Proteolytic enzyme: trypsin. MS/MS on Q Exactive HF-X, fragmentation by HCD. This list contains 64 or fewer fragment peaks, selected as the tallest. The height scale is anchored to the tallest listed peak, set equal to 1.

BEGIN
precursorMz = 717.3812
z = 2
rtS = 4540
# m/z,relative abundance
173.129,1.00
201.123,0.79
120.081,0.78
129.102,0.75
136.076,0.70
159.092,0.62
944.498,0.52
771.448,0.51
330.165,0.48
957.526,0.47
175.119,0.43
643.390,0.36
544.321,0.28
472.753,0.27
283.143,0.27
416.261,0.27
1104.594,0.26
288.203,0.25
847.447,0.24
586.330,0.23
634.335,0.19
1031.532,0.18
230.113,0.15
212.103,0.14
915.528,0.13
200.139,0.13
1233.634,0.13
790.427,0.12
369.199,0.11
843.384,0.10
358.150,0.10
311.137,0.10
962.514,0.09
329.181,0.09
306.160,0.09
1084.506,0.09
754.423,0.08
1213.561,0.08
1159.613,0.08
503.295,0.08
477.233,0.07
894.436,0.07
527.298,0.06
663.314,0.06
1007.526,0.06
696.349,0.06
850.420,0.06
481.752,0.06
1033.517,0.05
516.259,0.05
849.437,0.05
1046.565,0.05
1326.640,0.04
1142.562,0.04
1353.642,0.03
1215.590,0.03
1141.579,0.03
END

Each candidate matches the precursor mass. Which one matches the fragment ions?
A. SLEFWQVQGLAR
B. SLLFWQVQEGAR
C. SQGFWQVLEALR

SLEFWQVQGLAR, labeled A.

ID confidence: confident, 99%
Assigned peaks:
y1: 175.12
y4: 416.26
y5: 544.32
y6: 643.39
y7: 771.45
y8: 957.53
y9: 1104.59
y10: 1233.63
b2: 201.12
b3: 330.17
b4: 477.23
b5: 663.31
y5-NH3: 527.30
y7-NH3: 754.42
a2: 173.13
imm. F: 120.08
imm. W: 159.09
Apparently also in the isolation window: GVTQSLGSMMQSPGGVMQSLR, 3+, precursor 717.68. Ions: y2 288.20, y4 503.30, y5 634.34, y7 790.43, y8 847.45, y9 944.50, y10 1031.53